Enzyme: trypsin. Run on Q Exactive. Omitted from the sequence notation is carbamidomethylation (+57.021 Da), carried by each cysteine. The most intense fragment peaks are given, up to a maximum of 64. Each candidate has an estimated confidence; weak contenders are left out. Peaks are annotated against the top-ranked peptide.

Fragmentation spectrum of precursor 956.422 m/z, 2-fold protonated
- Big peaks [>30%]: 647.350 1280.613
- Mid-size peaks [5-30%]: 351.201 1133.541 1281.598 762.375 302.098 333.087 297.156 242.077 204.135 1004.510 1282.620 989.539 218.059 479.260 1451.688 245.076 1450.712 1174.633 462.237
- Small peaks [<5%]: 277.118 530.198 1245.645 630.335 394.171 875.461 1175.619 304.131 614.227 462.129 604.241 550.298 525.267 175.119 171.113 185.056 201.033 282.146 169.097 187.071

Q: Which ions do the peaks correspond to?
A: y2 204.135 | y3 351.201 | y4 479.260 | y5 550.298 | y6 647.350 | y7 762.375 | y8 875.461 | y9 1004.510 | y10 1133.541 | y11 1280.613 | y13 1450.712 | b2 218.059 | b3 333.087 | b4 462.129 | y4-NH3 462.237 | b6-H2O 614.227 | PA internal 169.097 | GL internal 171.113 | EG internal 187.071 | DE internal 245.076 | FE internal 277.118 | PAQ internal 297.156 | DEG internal 302.098

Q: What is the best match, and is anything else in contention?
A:
1. GCDEGLFEELDPAQFGK, firm, 99%

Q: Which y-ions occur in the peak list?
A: y2, y3, y4, y5, y6, y7, y8, y9, y10, y11 and y13.

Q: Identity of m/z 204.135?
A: m/z 204.135 represents y2, namely the last 2 residues (GK), charge 1+.

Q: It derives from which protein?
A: Probable binding protein component of ABC transporter (PA0604, Q9I5T4), residues 95 to 111.